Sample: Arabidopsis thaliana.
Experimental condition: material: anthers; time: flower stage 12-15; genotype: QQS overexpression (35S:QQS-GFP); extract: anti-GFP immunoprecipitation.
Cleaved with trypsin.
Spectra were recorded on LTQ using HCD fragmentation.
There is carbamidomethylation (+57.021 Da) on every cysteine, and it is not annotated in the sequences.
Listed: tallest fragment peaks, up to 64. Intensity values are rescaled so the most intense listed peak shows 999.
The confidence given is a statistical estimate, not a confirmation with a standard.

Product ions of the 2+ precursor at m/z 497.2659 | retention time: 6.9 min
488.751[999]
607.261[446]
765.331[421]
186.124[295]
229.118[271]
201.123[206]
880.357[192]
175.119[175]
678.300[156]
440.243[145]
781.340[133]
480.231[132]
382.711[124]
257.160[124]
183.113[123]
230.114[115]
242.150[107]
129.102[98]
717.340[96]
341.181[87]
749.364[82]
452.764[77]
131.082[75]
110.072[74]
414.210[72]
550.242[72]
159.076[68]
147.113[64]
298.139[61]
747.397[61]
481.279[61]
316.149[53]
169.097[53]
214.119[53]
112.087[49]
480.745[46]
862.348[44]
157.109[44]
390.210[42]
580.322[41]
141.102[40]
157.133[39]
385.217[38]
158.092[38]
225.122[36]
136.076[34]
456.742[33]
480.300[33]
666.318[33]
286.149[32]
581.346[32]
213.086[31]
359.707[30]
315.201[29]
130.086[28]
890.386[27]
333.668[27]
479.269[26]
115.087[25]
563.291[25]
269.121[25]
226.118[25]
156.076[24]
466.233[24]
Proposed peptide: no confident match